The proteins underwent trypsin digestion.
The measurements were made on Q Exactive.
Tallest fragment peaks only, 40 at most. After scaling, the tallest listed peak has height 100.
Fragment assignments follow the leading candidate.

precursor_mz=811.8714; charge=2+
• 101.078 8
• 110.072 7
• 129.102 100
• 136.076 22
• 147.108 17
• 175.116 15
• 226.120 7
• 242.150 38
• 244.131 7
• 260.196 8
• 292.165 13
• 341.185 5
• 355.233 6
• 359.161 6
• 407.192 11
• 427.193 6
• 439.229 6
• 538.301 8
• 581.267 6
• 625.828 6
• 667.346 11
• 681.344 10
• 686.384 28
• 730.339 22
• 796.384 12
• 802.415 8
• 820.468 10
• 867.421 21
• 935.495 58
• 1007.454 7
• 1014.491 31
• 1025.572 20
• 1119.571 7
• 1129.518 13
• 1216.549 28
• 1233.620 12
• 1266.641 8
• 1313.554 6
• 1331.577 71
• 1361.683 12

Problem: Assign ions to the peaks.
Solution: {"175.116": "y1", "439.229": "y3", "538.301": "y4", "667.346": "y5", "796.384": "y6", "867.421": "y7", "1014.491": "y8", "1129.518": "y9", "1216.549": "y10", "1331.577": "y11", "730.339": "y12^2+", "292.165": "b2", "407.192": "b3", "1313.554": "y11-H2O", "244.131": "int. KD", "136.076": "Imm-Y"}

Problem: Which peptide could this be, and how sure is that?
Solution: YKDSDFAEEVYTR, firm

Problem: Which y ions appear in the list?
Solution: y1, y3, y4, y5, y6, y7, y8, y9, y10, y11 and y12.

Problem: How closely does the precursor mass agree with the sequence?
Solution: Since the calculated m/z is 811.8703, the error works out to +1.4 ppm.